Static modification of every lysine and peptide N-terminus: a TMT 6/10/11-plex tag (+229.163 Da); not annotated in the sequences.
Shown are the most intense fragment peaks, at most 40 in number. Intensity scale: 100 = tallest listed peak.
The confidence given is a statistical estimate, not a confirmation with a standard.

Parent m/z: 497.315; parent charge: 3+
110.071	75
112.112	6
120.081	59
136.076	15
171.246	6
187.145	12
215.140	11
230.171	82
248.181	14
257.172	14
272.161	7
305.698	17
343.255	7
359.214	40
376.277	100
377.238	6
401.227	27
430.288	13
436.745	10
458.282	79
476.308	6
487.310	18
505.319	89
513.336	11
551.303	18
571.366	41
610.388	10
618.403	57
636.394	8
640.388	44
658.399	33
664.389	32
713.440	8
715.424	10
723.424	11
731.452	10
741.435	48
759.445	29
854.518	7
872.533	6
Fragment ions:
y1 +K	376.277
y2 +E	505.319
y3 +L	618.403
b1 +E	359.214
b2 +V	458.282
b3 +I	571.366
b4 +S	658.399
b5 +T	759.445
b6 +L	872.533
y2-H2O	487.310
b4-H2O	640.388
b5-H2O	741.435
b6-H2O	854.518
a2	430.288
a5	731.452
internal-TL-CO	187.145
internal-TL	215.140
tag ion	230.171
Proposed peptides: {"EVISTLLEK": 0.99}
Modifications: only the fixed ones
Formula: C62[13C]8H122N12[15N]2O20
Matched intensity: 66%
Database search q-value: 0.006
Observed mass: 1488.923 Da
Residues whose order the peaks leave open: none

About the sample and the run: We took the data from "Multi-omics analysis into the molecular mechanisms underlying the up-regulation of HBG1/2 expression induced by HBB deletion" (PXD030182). Sample from Homo sapiens. The study asks how homozygous knockout of HBB in the human erythroid progenitor cell line HUDEP2 leads to up-regulation of HBG1/2 (fetal globin). Wild-type and HBB-knockout cells (three biological replicates each) were compared by ATAC-seq, RNA-seq, TMT-labelled proteomics and TiO2-enriched phosphoproteomics. Sample details: strain: HUDEP2; material: cells; mixed conditions: wild type and HBB knockout. Enzymatic digestion was performed using trypsin. Tandem mass spectra were obtained on LTQ Orbitrap by means of HCD fragmentation.